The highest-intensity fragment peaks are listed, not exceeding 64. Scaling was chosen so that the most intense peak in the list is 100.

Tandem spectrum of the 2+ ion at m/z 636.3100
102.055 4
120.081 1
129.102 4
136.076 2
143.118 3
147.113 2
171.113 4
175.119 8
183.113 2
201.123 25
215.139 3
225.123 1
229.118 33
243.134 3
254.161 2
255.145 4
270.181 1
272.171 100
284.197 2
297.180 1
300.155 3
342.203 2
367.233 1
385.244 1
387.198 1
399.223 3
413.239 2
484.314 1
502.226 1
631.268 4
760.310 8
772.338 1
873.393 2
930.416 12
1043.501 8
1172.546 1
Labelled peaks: y1 = 175.119; y2 = 272.171; y3 = 387.198; y4 = 502.226; y5 = 631.268; y6 = 760.310; y7 = 873.393; y8 = 930.416; y9 = 1043.501; y10 = 1172.546; b2 = 229.118; b3 = 342.203; b4 = 399.223; y2-H2O = 254.161; y2-NH3 = 255.145; a2 = 201.123; internal-LG-CO = 143.118; internal-LG = 171.113; internal-EL-CO = 215.139; internal-EL-H2O = 225.123; internal-EL = 243.134; internal-LGL = 284.197; internal-ELG = 300.155; internal-ELGL = 413.239; imm. E = 102.055
Proposed peptide: VELGLEEDDPR
ID confidence: very high, 99%
Modified residues: none | Chemical formula: C53H86N14O22 | Bond coverage: 10 of 10 | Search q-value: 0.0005 | From protein: K(+)-insensitive pyrophosphate-energized proton pump (hppA, A3DFC7) | Position in protein: 204-214 | Protein's organism: Acetivibrio thermocellus | Order not fixed by the main ion series: none

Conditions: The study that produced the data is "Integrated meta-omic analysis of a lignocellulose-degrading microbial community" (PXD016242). The proteins were cleaved with trypsin. Peptides were fragmented with HCD and the spectra were recorded on Q Exactive.